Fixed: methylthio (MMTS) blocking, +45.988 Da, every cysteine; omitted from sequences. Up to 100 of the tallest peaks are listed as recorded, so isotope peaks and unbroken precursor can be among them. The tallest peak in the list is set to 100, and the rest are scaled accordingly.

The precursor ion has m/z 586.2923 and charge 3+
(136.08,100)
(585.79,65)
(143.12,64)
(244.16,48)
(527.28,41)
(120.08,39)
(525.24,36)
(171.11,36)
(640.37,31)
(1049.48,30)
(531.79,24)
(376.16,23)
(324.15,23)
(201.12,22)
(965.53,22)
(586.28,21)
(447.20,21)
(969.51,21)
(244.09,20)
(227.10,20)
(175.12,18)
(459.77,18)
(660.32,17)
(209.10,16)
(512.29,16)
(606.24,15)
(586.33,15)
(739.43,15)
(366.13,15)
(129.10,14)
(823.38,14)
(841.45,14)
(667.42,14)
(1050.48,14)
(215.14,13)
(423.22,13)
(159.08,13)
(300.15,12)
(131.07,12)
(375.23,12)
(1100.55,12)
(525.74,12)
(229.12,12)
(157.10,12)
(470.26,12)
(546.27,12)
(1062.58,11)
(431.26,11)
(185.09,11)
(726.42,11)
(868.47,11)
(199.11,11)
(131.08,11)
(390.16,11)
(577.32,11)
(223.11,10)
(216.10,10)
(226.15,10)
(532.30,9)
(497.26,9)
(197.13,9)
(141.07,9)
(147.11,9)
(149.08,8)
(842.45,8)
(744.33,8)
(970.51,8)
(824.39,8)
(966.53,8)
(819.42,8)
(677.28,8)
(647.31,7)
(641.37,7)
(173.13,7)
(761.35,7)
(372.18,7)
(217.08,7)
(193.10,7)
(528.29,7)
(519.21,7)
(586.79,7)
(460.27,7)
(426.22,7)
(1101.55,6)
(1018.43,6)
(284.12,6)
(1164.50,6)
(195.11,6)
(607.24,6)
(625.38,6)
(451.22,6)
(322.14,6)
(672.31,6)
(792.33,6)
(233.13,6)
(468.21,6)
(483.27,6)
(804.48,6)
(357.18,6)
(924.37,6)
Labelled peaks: 129.10 is y1-H2O, 136.08 is Y immonium, 147.11 is y1, 223.11 is a2, 226.15 is y2-H2O, 244.16 is y2, 284.12 is GPE internal, 324.15 is EPP internal, 366.13 is b3, 423.22 is PPEV internal, 470.26 is y4, 483.27 is y9²⁺, 527.28 is y5, 528.29 is y5 13C, 531.79 is y10²⁺, 532.30 is y10²⁺ 13C, 640.37 is y6, 641.37 is y6 13C, 677.28 is b6-H2O, 739.43 is y7, 792.33 is b7, 868.47 is y8, 965.53 is y9, 966.53 is y9 13C, 1018.43 is b9, 1062.58 is y10
Peptide matches:
  YSDLSEPPEVIGPEPK - 0.99
PTMs: none
Chemical formula: C79H121N17O28
Monoisotopic mass: 1755.8567 Da
Share of listed intensity explained: 32%
Bond coverage: 10 of 15
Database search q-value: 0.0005
Precursor neutral mass: 1755.855 Da
Order not fixed by the main ion series: Y1-D3, L4-E6, P13-E14
Apparently also in the isolation window: AVEINEMQDTIHSLR [z=3] - 171.11 is b2, 175.12 is y1, 300.15 is b3, 375.23 is y3, 512.29 is y4, 625.38 is y5, 726.42 is y6, 841.45 is y7, 969.51 is y8, 1100.55 is y9

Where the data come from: The biological source of the sample is Marchantia polymorpha. Cleaved with trypsin. Fragmentation was carried out by HCD, with Orbitrap Exploris 480 as the instrument.